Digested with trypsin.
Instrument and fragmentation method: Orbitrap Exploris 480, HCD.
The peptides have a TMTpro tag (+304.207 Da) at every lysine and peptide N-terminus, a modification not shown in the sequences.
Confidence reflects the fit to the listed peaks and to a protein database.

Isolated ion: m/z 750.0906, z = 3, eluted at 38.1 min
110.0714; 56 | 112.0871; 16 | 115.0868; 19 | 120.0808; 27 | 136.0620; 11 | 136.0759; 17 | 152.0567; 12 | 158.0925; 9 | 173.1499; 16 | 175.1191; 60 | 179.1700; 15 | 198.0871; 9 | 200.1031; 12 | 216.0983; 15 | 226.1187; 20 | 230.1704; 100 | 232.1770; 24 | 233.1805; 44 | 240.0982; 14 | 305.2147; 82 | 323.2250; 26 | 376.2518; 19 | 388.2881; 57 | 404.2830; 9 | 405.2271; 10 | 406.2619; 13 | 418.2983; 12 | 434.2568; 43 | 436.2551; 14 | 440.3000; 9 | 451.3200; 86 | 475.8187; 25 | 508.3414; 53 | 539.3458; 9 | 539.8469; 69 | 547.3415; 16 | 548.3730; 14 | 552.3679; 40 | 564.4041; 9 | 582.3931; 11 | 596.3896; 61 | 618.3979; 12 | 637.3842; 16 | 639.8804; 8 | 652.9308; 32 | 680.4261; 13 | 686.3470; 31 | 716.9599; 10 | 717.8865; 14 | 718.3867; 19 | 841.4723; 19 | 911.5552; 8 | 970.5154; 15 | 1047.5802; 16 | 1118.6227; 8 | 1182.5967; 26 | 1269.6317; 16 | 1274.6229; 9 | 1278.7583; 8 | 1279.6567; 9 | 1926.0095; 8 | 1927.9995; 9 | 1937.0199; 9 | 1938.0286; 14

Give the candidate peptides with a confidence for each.
#1 ELKSPDEGFEGK, confident

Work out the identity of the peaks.
Imm-F at 120.0808 | intact tag at 305.2147 | a1+ at 406.2619 | b1+ at 434.2568 | y1+ at 451.3200 | y2+ at 508.3414 | b2+ at 547.3415 | y3+ at 637.3842 | b6++ at 639.8804 | y5+ at 841.4723 | y6+ at 970.5154 | y8+ at 1182.5967 | y9+ at 1269.6317 | b6+ at 1278.7583

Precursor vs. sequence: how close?
Theoretical m/z 750.0929; mass error -3.1 ppm.

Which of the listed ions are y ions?
y1, y2, y3, y5, y6, y8 and y9.

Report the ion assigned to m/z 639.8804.
The peak at m/z 639.8804 is b6++: the first 6 residues (ELKSPD), charge 2+.